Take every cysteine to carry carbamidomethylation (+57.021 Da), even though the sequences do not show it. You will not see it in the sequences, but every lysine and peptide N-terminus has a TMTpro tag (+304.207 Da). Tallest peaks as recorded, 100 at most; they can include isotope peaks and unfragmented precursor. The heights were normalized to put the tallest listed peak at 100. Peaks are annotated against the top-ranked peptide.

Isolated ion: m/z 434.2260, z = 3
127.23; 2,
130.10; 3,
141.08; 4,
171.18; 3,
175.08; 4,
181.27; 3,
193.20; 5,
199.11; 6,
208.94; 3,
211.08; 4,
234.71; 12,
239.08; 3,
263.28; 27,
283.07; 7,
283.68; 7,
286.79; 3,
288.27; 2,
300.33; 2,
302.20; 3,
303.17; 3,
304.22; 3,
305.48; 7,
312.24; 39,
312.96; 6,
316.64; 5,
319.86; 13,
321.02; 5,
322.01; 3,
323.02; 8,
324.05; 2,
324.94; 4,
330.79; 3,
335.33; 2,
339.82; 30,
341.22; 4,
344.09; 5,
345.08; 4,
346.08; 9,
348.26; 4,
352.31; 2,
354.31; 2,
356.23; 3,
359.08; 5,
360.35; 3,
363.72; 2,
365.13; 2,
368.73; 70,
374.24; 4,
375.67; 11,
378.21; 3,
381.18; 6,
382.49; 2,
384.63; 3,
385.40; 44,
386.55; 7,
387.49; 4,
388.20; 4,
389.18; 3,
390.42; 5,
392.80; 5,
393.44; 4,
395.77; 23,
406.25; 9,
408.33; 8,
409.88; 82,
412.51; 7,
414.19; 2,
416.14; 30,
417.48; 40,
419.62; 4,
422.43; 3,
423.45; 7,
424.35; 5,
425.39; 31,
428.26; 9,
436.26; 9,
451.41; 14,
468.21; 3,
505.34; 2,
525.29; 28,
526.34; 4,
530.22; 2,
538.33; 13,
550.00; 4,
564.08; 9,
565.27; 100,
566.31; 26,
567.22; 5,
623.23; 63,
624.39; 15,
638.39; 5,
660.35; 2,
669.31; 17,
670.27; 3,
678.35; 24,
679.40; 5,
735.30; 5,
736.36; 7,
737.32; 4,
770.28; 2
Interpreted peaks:
* 175.08 = y1+ +R
* 288.27 = y2+ +L
* 385.40 = y3+ +P
* 623.23 = y5+ +GT[Phospho]
* 312.24 = y5++
* 736.36 = y6+ +L
* 436.26 = b1+ +M
* 565.27 = b2+ +E
* 678.35 = b3+ +L
* 339.82 = b3++
* 735.30 = b4+ +G
* 564.08 = b7++ +T[Phospho]PL
* 234.71 = y4-H3PO4++
* 525.29 = y5-H3PO4+
* 263.28 = y5-H3PO4++
* 638.39 = y6-H3PO4+
* 319.86 = y6-H3PO4++
* 409.88 = b5-H3PO4++
* 408.33 = a1+
* 428.26 = precursor-H2O+++
* 386.55 = y3+ M+1
* 526.34 = y5-H3PO4+ M+1
* 624.39 = y5+ M+1
* 679.40 = b3+ M+1
* 737.32 = y6+ M+1
ID: MELGT[Phospho]PLR
Match probability: 0.99
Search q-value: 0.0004; From protein: Serine/arginine repetitive matrix protein 2 (Srrm2, Q8BTI8); Position in protein: 951-958; Taxon: Mus musculus; Precursor neutral mass: 1299.656 Da; Order taken from the database: none

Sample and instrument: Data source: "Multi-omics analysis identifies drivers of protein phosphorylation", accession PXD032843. Origin (species): Mus musculus. Conditions of this sample: strain: Collaborative Cross strains (mixed in multiplex); material: kidney; treatment: fasted 6 hours; extract: Fe-NTA phosphopeptide enrichment; multiplexed samples: male and female mice of 58 Collaborative Cross strains plus pooled reference. Digestion of the proteins employed trypsin. The fragments were produced by CID. Fragment tolerance: 0.5 m/z.